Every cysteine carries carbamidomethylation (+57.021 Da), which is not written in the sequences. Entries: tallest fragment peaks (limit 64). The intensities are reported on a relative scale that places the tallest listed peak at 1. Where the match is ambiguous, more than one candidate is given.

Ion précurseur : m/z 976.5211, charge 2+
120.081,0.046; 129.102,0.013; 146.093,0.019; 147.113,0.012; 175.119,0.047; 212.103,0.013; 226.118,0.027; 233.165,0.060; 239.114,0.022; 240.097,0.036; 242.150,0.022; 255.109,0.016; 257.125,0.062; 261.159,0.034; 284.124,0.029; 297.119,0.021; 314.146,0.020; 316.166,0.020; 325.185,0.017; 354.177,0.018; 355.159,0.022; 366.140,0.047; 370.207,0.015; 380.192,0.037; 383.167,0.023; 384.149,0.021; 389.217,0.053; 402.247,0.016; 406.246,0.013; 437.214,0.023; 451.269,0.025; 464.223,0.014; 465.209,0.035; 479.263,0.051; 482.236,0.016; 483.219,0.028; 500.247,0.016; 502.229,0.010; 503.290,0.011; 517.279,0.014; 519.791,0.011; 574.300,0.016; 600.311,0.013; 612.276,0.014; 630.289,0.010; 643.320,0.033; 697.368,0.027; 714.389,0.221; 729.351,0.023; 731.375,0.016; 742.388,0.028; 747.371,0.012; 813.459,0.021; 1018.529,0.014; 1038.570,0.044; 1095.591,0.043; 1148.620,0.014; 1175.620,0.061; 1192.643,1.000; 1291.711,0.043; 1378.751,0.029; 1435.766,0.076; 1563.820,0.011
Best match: FIQQGSVPGPQVPNTGAVR - 0.99
Molecular formula: C86H138N26O26 | Precursor error: +0.0 ppm | Intensity explained: 79% | Neutral mass: 1951.028 Da
Peak assignments:
* 120.081 = imm. F
* 175.119 = y1
* 212.103 = int PN
* 226.118 = int PQ
* 233.165 = a2
* 242.150 = int IQ
* 257.125 = int QQ
* 261.159 = b2
* 314.146 = int QQG
* 325.185 = int PQV
* 370.207 = int IQQ
* 380.192 = int PGPQ
* 389.217 = b3
* 402.247 = y4
* 479.263 = int PGPQV
* 500.247 = b4-NH3
* 503.290 = y5
* 517.279 = b4
* 519.791 = y10^2
* 574.300 = b5
* 600.311 = y6-NH3
* 643.320 = b6-H2O
* 697.368 = y7-NH3
* 714.389 = y7
* 742.388 = b7-H2O
* 813.459 = y8
* 1038.570 = y10
* 1095.591 = y11
* 1175.620 = y12-NH3
* 1192.643 = y12
* 1291.711 = y13
* 1378.751 = y14
* 1435.766 = y15
* 1563.820 = y16

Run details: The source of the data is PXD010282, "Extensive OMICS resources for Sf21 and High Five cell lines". Species in the dataset: Spodoptera frugiperda and Trichoplusia ni. Sample details: strain: Sf21; material: cells; extract: tryptic peptides, high pH reversed-phase prefractionated; method: MaxQuant Andromeda peak list, HCD FTMS. Protease for the digest: trypsin. The software merged each recognised isotope cluster into one peak at charge 1.